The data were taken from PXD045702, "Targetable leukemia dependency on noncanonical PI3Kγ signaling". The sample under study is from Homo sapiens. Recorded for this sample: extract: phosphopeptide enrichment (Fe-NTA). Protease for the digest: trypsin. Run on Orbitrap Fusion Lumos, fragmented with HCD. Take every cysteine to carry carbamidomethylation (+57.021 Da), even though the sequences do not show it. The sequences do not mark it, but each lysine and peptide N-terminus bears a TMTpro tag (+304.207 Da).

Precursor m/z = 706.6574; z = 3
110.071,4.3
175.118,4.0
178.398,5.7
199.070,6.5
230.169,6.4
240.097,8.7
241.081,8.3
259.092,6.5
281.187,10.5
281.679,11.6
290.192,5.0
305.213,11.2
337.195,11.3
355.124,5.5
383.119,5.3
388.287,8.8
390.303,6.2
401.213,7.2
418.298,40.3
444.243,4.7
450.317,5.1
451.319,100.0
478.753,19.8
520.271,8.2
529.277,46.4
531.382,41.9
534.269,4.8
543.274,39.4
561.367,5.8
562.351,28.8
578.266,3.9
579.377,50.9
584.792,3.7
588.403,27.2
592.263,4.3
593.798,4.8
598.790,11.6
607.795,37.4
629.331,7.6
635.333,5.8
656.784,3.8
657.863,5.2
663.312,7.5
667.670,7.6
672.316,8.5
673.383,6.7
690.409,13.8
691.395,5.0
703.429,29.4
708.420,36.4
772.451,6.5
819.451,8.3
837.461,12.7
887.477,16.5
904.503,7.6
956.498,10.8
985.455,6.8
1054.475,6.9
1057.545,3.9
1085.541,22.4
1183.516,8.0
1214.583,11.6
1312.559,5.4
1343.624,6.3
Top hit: LLGDS[Phospho]DS[Phospho]EEEQK (0.99)
Modified residues: phosphorylation on S5 and phosphorylation on S7
Calculated monoisotopic mass: 2116.9464 Da
Precursor mass error: +1.9 ppm
Backbone bonds with an ion: 9 of 11
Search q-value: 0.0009
Taxon: Homo sapiens
Order not shown by the fragments: S5-D6, S7-E8
Peaks accounted for:
y1: 451.319
y2: 579.377
b2: 531.382
b1: 418.298
y3: 708.420
b4: 703.429
y2-NH3: 562.351
b3: 588.403
b6-H3PO4: 887.477
y3-H2O: 690.409
y4: 837.461
y2-NH3++: 281.679
tag ion: 305.213
internal EE-H2O: 241.081
y4-H2O: 819.451
b8-H3PO4: 1183.516
b7-H3PO4: 1054.475
b6: 985.455
internal EE: 259.092
b5-H3PO4: 772.451
a1: 390.303
y2-H2O: 561.367
b9-H3PO4: 1312.559
y3-NH3: 691.395
y2++: 290.192